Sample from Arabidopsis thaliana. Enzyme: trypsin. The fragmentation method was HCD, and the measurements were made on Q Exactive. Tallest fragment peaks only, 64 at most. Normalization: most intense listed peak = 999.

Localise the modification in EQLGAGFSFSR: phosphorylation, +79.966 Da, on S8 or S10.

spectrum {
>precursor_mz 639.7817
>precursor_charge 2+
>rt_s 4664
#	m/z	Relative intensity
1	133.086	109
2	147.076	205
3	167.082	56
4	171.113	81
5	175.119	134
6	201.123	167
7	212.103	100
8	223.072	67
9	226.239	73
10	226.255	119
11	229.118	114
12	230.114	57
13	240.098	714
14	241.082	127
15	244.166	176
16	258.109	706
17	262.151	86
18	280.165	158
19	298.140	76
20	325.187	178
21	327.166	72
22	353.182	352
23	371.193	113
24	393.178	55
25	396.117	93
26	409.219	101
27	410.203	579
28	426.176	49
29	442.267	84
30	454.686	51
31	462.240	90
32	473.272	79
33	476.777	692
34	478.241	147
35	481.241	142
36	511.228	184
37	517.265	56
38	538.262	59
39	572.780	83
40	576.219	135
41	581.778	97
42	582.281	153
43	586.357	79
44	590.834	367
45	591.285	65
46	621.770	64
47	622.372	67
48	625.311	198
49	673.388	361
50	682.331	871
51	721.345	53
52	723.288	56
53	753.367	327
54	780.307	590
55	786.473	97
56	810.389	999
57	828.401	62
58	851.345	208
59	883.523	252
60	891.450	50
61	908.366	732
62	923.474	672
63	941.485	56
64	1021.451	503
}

Take y2+ at 262.151 and y3+ at 409.219: this evidence fits S8 and not S10. Modification site S8, peptide EQLGAGFS(ph)FSR.

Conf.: 95%
What each peak is: 171.113 = internal LG, 175.119 = y1+, 230.114 = a2+, 240.098 = b2-H2O+, 241.082 = b2-NH3+, 258.109 = b2+, 262.151 = y2+, 353.182 = b3-H2O+, 371.193 = b3+, 409.219 = y3+, 410.203 = b4-H2O+, 426.176 = y7++, 454.686 = y8++, 462.240 = y9-H3PO4++, 478.241 = y4-H3PO4+, 481.241 = b5-H2O+, 511.228 = y9++, 538.262 = b6-H2O+, 576.219 = y4+, 625.311 = y5-H3PO4+, 682.331 = y6-H3PO4+, 723.288 = y5+, 753.367 = y7-H3PO4+, 780.307 = y6+, 810.389 = y8-H3PO4+, 851.345 = y7+, 908.366 = y8+, 923.474 = y9-H3PO4+, 1021.451 = y9+